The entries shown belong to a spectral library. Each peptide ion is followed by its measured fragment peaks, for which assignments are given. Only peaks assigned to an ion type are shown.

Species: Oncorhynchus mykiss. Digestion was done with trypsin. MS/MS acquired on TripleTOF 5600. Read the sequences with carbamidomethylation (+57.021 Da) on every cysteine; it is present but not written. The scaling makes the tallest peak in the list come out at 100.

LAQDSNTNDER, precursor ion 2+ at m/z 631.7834
- 216.095:16 (int(NT))
- 304.163:100 (y2)
- 313.186:26 (b3)
- 419.188:16 (y3)
- 530.719:32 (y9-H2O 2+)
- 533.235:29 (y4)
- 748.309:32 (y6)
- 817.335:26 (y7-H2O)
- 835.350:64 (y7)
- 932.367:28 (y8-H2O)
- 1061.427:48 (y9-NH3)
- 1078.420:32 (y9)
- 1149.471:37 (y10)
Posterior probability: 0.99

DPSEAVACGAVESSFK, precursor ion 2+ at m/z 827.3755
- 213.083:6 (b2)
- 282.110:12 (b3-H2O)
- 294.185:12 (y2)
- 300.118:17 (b3)
- 381.212:12 (y3)
- 411.149:17 (b4-H2O)
- 429.165:11 (b4)
- 468.247:21 (y4)
- 500.203:50 (b5)
- 597.288:11 (y5)
- 599.262:25 (b6)
- 652.297:8 (b7-H2O)
- 696.354:12 (y6)
- 824.410:19 (y8)
- 984.452:32 (y9)
- 1055.477:100 (y10)
- 1136.547:9 (y11-H2O)
- 1154.531:34 (y11)
- 1225.575:28 (y12)
Posterior probability: 0.99